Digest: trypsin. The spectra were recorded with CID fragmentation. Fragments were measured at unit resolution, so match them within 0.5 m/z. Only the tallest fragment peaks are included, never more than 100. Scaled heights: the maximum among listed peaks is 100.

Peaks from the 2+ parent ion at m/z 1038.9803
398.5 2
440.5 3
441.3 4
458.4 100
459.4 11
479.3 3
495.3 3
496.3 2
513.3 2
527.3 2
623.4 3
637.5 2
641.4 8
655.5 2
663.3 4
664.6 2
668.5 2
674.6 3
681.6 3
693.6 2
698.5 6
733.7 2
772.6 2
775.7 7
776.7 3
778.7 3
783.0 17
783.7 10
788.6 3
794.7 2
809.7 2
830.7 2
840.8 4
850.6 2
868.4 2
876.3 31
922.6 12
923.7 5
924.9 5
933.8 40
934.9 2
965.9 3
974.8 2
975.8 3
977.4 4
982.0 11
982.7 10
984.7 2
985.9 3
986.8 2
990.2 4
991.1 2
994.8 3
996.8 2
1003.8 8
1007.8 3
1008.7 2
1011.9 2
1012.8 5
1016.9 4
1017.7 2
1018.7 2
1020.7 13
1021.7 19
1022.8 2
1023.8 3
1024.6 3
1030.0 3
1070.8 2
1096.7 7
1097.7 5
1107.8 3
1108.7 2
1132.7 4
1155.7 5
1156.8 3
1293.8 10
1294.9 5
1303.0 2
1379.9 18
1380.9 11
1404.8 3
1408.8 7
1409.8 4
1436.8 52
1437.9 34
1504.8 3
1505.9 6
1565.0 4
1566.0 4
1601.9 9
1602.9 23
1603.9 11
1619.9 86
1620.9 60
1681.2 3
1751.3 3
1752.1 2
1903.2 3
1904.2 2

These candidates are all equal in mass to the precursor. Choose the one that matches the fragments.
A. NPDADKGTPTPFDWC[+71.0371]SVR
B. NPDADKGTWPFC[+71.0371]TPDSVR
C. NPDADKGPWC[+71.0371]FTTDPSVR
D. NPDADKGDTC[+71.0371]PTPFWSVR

NPDADKGPWC[+71.0371]FTTDPSVR (C). Matched fragment ions of the b and y series: 14 for A, 18 for B, 23 for C and 14 for D.

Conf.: 90%
Labelled peaks:
458.4	y4
674.6	y6
922.6	y8
1096.7	y9
1379.9	y11
1436.8	y12
1565.0	y13
783.0	y13^2+
876.3	y15^2+
933.8	y16^2+
982.0	y17^2+
513.3	b5
641.4	b6
698.5	b7
1155.7	b10
1504.8	b13
1619.9	b14
440.5	y4-H2O
441.3	y4-NH3
495.3	b5-H2O
623.4	b6-H2O
1601.9	b14-H2O
1602.9	b14-NH3
459.4	y4 isotope
923.7	y8 isotope
1097.7	y9 isotope
1156.8	b10 isotope
1380.9	y11 isotope
1437.9	y12 isotope
1566.0	y13 isotope
1603.9	b14-NH3 isotope
1620.9	b14 isotope